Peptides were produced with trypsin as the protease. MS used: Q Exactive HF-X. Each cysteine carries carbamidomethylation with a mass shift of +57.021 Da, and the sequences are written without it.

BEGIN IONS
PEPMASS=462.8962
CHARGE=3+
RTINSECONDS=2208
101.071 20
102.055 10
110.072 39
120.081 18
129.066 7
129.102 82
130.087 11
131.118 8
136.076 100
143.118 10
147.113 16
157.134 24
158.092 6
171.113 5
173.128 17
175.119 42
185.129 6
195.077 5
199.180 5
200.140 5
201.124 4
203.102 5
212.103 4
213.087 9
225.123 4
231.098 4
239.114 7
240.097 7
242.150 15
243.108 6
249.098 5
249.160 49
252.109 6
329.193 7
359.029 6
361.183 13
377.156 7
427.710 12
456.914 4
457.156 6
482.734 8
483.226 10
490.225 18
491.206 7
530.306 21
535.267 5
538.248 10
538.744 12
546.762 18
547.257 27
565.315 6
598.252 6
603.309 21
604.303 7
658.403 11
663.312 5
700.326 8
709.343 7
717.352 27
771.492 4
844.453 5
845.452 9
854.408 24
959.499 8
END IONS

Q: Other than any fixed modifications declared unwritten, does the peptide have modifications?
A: No reportable modification.

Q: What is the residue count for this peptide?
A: It contains 11 residues.

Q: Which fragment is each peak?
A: 101.071 is imm(Q) | 102.055 is imm(E) | 110.072 is imm(H) | 136.076 is imm(Y) | 158.092 is y1-NH3 | 175.119 is y1 | 242.150 is int(IQ) | 249.160 is a2 | 252.109 is int(HN) | 361.183 is y3 | 427.710 is y7++ | 482.734 is y8-H2O++ | 483.226 is y8-NH3++ | 490.225 is y4 | 546.762 is y9-H2O++ | 547.257 is y9-NH3++ | 603.309 is y5 | 700.326 is y6-NH3 | 717.352 is y6 | 854.408 is y7

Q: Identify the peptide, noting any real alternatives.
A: YIQQHNLEADR (firm)

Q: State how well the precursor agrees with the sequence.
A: m/z (calc) = 462.8969; error = -1.4 ppm.

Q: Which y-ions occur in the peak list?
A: y1, y3, y4, y5, y6 and y7.

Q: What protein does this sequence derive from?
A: Cathepsin L (DPMN_023006, A0A9D4RBD0, Dreissena polymorpha), residues 59 to 69 (other genes whose proteins hold it: 1).